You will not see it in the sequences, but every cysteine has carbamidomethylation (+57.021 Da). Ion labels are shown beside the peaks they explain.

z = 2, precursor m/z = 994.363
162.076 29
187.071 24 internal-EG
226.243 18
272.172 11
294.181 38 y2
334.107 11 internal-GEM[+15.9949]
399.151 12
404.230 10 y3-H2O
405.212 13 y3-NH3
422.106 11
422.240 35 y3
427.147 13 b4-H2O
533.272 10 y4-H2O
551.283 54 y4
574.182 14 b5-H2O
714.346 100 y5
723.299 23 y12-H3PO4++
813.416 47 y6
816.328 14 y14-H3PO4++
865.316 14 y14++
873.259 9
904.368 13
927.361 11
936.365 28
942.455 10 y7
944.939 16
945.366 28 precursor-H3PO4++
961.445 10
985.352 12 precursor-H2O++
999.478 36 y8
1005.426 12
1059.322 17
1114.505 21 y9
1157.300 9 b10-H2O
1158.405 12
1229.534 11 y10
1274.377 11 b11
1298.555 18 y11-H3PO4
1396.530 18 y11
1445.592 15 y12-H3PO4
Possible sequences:
1. EEGEM[+15.9949]S[+79.9663]DDGEVYEQFK (prob. 99%)
PTMs: oxidation on M5 and phosphorylation on S6; Chemical formula: C79H115N18O38PS; Explained intensity: 75%; Bond coverage: 11 of 15; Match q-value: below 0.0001; Order not fixed by the main ion series: G3-M5, F15-K16

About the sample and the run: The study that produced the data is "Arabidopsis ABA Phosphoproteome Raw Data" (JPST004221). Sample species: Arabidopsis thaliana. Conditions of this sample: strain: Col-0; genotype: wild type; material: root; treatment: abscisic acid (ABA); dose: 50 µM; time: 0 min; extract: phosphopeptide enrichment (HAMMOC). Digestion protease: trypsin. For these measurements the instrument was Q Exactive and fragmentation was done by HCD.